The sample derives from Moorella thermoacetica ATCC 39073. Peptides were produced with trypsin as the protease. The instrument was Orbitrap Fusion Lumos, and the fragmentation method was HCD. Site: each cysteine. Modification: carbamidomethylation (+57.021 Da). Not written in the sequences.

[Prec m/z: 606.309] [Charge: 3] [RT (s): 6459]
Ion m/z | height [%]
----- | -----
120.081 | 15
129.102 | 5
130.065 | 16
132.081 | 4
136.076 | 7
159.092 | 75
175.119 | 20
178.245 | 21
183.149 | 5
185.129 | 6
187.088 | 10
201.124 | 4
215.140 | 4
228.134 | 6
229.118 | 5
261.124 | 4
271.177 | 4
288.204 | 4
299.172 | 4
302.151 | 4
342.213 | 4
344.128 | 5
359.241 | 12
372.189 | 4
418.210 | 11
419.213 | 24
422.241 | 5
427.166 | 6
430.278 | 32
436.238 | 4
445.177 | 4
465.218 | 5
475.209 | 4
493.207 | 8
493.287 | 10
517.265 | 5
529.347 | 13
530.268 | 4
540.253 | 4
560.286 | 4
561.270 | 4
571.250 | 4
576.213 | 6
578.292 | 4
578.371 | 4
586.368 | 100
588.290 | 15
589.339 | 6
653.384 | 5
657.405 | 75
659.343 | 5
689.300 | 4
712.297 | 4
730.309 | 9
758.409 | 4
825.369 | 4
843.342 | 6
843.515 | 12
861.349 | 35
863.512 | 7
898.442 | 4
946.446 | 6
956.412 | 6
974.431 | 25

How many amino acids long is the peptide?
A total of 17 residues.

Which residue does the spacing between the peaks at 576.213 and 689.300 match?
The step is 113.087; leucine or isoleucine (L/I) has residue mass 113.084 and matches it.

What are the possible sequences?
MPDMTLGDLWAGVAALR (prob. 95%)

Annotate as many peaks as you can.
159.092 -> Imm-W, 175.119 -> y1+, 185.129 -> internal-AL, 201.124 -> internal-DL-CO, 215.140 -> internal-TL, 228.134 -> internal-AGV, 229.118 -> internal-DL, 271.177 -> y2-NH3+, 288.204 -> y2+, 299.172 -> internal-AGVA, 342.213 -> y3-NH3+, 344.128 -> b3+, 359.241 -> y3+, 430.278 -> y4+, 445.177 -> internal-PDMT, 529.347 -> y5+, 576.213 -> b5+, 586.368 -> y6+, 657.405 -> y7+, 689.300 -> b6+, 843.342 -> b8-H2O+, 861.349 -> b8+, 974.431 -> b9+

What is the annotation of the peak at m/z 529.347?
The signal at m/z 529.347 is annotated y5+: the last 5 residues (VAALR), charge 1+.

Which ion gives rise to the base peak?
m/z 586.368 corresponds to y6+, i.e. the last 6 residues (GVAALR), charge 1+.